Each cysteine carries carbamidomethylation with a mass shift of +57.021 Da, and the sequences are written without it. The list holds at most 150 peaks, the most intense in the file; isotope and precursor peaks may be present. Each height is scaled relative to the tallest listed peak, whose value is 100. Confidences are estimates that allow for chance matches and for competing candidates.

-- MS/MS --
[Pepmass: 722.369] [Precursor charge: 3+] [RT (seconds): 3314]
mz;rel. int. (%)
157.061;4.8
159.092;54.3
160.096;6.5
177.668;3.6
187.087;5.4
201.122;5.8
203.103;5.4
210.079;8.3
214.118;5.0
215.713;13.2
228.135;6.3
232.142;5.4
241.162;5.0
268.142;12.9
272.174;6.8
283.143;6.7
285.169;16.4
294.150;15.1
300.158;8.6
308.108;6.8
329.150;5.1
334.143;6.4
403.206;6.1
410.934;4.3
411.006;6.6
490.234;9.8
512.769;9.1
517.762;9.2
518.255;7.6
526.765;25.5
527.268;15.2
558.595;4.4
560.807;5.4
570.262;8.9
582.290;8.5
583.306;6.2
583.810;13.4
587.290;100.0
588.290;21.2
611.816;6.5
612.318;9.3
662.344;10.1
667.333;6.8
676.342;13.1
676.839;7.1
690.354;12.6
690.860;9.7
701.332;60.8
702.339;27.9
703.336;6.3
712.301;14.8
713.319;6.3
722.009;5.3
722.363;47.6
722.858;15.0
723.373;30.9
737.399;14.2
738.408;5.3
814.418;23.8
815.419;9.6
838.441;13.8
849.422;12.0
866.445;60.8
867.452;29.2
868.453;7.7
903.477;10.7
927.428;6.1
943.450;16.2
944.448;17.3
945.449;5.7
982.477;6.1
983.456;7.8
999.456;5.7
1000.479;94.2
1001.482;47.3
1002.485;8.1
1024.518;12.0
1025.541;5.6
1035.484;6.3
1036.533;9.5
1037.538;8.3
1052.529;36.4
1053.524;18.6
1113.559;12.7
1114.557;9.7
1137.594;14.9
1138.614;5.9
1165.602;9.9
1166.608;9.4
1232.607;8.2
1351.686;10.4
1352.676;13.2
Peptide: unassigned

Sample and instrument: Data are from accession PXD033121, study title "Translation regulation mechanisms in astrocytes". The biological material was derived from Mus musculus. Proteolysis was carried out with trypsin. The spectra come from Q Exactive HF, and fragmentation was by HCD.